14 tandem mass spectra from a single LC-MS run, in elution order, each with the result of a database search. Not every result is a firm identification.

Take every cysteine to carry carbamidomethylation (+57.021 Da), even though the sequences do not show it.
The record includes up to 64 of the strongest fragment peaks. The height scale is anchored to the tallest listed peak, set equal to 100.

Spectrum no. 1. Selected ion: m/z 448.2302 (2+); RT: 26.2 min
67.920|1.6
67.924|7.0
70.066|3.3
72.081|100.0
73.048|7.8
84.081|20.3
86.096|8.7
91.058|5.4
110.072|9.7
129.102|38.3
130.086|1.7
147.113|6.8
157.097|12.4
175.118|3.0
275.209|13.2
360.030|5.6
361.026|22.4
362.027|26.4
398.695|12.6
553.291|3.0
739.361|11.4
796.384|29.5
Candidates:
#1 VGGEYDKK | 0.99
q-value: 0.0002
Identified fragments: 147.11 is y1, 275.21 is y2, 739.36 is y6, 796.38 is y7, 398.70 is y7++, 157.10 is b2, 130.09 is y1-NH3, 129.10 is a2, 72.08 is V immonium, 84.08 is K-NH3 immonium

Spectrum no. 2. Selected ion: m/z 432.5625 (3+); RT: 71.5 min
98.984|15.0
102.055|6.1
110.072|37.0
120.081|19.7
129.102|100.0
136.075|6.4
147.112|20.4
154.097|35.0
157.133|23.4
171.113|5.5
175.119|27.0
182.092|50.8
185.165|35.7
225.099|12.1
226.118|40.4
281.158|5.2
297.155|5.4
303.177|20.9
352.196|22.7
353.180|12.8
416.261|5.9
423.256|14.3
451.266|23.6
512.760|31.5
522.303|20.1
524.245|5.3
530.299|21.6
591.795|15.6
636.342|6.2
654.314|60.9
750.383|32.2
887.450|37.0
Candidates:
#1 IASHDLENLQR | 0.99
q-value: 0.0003
Identified fragments: 175.12 is y1, 303.18 is y2, 416.26 is y3, 530.30 is y4, 887.45 is y7, 512.76 is y8++, 591.80 is y10++, 524.25 is b5, 157.13 is a2, 102.06 is E immonium, 110.07 is H immonium

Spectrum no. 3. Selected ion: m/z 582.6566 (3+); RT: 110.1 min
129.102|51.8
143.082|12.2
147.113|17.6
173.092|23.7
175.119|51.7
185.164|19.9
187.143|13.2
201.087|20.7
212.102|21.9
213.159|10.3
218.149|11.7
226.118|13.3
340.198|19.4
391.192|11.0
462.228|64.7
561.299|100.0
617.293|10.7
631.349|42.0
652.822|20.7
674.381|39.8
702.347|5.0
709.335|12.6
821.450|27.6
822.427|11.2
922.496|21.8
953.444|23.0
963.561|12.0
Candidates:
#1 AAQTLPNKTFIVATDR | 0.99
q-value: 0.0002
Identified fragments: 175.12 is y1, 391.19 is y3, 462.23 is y4, 561.30 is y5, 674.38 is y6, 821.45 is y7, 922.50 is y8, 631.35 is y11++, 143.08 is b2, 173.09 is internal-AT, 185.16 is internal-IV-CO, 212.10 is internal-PN, 213.16 is internal-IV, 340.20 is internal-PNK

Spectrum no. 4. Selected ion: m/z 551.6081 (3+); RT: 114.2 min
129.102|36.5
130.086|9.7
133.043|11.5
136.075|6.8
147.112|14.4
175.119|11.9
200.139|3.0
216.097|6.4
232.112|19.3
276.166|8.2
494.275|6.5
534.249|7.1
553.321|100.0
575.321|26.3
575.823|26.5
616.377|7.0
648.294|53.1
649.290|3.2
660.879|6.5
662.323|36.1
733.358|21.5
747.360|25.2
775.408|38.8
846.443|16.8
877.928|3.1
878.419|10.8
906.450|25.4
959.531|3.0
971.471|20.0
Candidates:
#1 QRYVDLMVNEETR | 0.99
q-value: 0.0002
Identified fragments: 175.12 is y1, 276.17 is y2, 534.25 is y4, 648.29 is y5, 747.36 is y6, 662.32 is b5, 775.41 is b6, 906.45 is b7, 136.08 is Y immonium

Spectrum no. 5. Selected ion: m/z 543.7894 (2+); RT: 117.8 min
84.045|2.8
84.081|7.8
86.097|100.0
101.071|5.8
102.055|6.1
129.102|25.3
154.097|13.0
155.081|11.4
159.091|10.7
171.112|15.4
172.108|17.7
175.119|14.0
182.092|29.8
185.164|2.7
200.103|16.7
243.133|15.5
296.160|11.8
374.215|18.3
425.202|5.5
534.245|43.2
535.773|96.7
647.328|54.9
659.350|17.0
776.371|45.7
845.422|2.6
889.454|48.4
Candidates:
#1 LGAWDGIAQR | 0.99
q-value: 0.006
Identified fragments: 175.12 is y1, 374.22 is y3, 659.35 is y6, 845.42 is y7, 171.11 is b2, 84.05 is Q-NH3 immonium, 86.10 is L/I immonium, 101.07 is Q immonium, 159.09 is W immonium

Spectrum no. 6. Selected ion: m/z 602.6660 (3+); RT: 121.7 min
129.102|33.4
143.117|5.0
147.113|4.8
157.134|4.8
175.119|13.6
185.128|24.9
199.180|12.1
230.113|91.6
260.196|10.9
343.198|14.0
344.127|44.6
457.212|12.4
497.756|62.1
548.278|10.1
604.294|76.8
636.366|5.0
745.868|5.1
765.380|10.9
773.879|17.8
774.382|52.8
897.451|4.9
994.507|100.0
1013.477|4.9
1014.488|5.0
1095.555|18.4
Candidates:
#1 TQLALALTPSSSPVHQR | 0.90
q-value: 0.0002
Identified fragments: 175.12 is y1, 897.45 is y8, 994.51 is y9, 497.76 is y9++, 1095.56 is y10, 548.28 is y10++, 230.11 is b2, 343.20 is b3, 157.13 is internal-LA-CO, 185.13 is internal-LA

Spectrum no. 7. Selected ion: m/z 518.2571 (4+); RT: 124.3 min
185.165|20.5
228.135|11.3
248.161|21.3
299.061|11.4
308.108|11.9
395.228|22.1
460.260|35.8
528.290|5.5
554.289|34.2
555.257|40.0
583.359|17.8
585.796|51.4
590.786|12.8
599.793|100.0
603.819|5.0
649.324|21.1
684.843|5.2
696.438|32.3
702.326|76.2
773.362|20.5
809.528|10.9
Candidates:
#1 VLGHYRPQSCVAFCFTK | 0.90
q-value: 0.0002
Identified fragments: 248.16 is y2, 395.23 is y3, 555.26 is y4, 702.33 is y5, 773.36 is y6, 599.79 is b10++, 649.32 is b11++, 684.84 is b12++, 590.79 is b10-H2O++, 185.17 is a2, 308.11 is internal-FC

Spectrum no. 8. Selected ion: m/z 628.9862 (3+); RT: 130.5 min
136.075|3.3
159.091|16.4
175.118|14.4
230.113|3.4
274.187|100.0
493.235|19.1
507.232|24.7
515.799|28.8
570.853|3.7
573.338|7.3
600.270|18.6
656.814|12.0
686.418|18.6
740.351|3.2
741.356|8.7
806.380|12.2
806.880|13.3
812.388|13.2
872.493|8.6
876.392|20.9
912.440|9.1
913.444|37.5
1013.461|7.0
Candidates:
#1 RAQYQNDHWLLADVR | 0.90
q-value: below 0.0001
Identified fragments: 175.12 is y1, 274.19 is y2, 573.34 is y5, 686.42 is y6, 872.49 is y7, 876.39 is b7, 1013.46 is b8, 507.23 is b8++, 600.27 is b9++, 656.81 is b10++, 806.38 is b13++, 740.35 is b12-NH3++, 136.08 is Y immonium, 159.09 is W immonium, 806.88 is b13++ isotope

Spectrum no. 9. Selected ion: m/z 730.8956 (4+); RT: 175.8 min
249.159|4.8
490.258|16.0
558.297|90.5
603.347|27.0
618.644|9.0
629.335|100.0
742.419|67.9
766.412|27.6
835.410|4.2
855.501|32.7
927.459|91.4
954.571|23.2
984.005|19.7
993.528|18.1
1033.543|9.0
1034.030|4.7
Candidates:
#1 ANPNLDKGSHIVVSSYNGIVLLAGQTPR | 0.60
Identified fragments: 558.30 is y5, 629.34 is y6, 742.42 is y7, 855.50 is y8, 954.57 is y9, 927.46 is b18++, 618.64 is b18+++, 984.01 is b19++, 1033.54 is b20++
Further peaks fit a co-eluting peptide: QKWIDQAQSLNLYIAGASGK/3 at m/z 731.05, with 490.26 is y6, 603.35 is y7, 766.41 is y8, 993.53 is y10

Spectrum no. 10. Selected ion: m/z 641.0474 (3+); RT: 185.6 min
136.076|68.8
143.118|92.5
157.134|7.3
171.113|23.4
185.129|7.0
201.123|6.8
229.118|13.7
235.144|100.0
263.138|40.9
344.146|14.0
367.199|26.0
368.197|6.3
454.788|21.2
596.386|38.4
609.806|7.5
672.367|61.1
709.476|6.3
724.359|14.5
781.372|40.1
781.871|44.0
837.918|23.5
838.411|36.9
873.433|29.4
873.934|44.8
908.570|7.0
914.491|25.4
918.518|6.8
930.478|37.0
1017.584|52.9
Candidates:
#1 RLAALALQAVELPEGTLR | 0.90
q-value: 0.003
Identified fragments: 672.37 is y6, 914.49 is y8, 596.39 is b6, 709.48 is b7, 908.57 is b9, 454.79 is b9++

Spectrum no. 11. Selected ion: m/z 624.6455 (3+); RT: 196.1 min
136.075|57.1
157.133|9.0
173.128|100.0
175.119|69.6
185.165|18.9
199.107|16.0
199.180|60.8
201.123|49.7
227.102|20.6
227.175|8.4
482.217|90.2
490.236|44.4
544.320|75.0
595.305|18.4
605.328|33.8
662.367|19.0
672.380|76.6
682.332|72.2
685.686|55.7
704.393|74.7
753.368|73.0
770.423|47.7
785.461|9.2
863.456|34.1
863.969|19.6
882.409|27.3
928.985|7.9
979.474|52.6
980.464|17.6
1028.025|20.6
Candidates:
#1 LLSYSLESPEASLFCR | 0.99
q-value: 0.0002
Identified fragments: 175.12 is y1, 482.22 is y3, 595.31 is y4, 682.33 is y5, 753.37 is y6, 882.41 is y7, 490.24 is y8++, 227.18 is b2, 199.18 is a2, 173.13 is internal-LS-CO, 199.11 is internal-PE-CO, 201.12 is internal-LS, 227.10 is internal-PE, 136.08 is Y immonium

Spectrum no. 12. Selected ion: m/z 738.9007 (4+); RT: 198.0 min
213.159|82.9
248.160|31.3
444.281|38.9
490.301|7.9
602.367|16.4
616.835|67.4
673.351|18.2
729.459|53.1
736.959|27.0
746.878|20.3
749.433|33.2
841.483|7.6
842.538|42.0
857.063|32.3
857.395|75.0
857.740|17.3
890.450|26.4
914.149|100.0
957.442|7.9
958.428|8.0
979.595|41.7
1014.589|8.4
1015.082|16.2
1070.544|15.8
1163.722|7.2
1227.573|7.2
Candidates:
#1 LVANQMMHGPTGNEPLVALHIALTPVTK | 0.90
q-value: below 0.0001
Identified fragments: 248.16 is y2, 444.28 is y4, 729.46 is y7, 842.54 is y8, 979.60 is y9, 490.30 is y9++, 1163.72 is y11, 736.96 is y14++, 1014.59 is y20++, 914.15 is y26+++, 213.16 is b2, 1015.08 is y20++ isotope

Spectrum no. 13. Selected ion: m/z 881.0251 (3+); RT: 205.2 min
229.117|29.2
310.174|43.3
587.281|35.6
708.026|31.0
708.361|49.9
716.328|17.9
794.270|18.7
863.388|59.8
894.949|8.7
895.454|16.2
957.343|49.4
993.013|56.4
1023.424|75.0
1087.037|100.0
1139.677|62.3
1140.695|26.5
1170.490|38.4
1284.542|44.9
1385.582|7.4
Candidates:
#1 FDCGGAEGYIDATNFCFENYYK | 0.90
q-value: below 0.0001
Identified fragments: 310.17 is y2, 587.28 is y4, 716.33 is y5, 863.39 is y6, 1023.42 is y7, 1170.49 is y8, 1284.54 is y9, 1385.58 is y10, 794.27 is b8, 957.34 is b9, 229.12 is internal-ID

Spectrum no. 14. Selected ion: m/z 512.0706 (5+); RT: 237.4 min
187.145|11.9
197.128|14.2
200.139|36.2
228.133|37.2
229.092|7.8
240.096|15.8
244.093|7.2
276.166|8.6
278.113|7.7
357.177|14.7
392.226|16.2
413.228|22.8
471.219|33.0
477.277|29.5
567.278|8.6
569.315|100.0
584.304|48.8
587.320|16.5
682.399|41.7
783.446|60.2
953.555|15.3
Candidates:
#1 NLDQLIQQINDSGYGLTLGVHTR as its M+1 isotope | 0.45
#2 NLDQLIEQINNSGYGLTLGVHTR as its M+1 isotope | 0.45
Identified fragments (best match): 276.17 is y2, 413.23 is y3, 569.32 is y5, 682.40 is y6, 783.45 is y7, 392.23 is y7++, 953.56 is y9, 477.28 is y9++, 587.32 is y11++, 228.13 is b2, 471.22 is b4, 584.30 is b5, 567.28 is b5-NH3, 200.14 is a2, 244.09 is internal-DQ, 278.11 is internal-GYG, 357.18 is internal-LDQ

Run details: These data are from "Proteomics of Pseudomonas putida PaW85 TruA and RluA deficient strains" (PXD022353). The sample analysed here came from Pseudomonas putida KT2440. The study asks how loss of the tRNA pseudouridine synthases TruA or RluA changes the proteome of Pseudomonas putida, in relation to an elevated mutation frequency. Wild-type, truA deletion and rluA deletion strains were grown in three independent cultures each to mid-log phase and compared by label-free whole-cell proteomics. Experimental condition: strain: PaW85 (KT2440 isogenic); material: whole cells; genotype: truA deletion; medium: M9 glucose + casamino acids; time: mid-log phase. For digestion, trypsin was used. These spectra were measured on LTQ Orbitrap XL.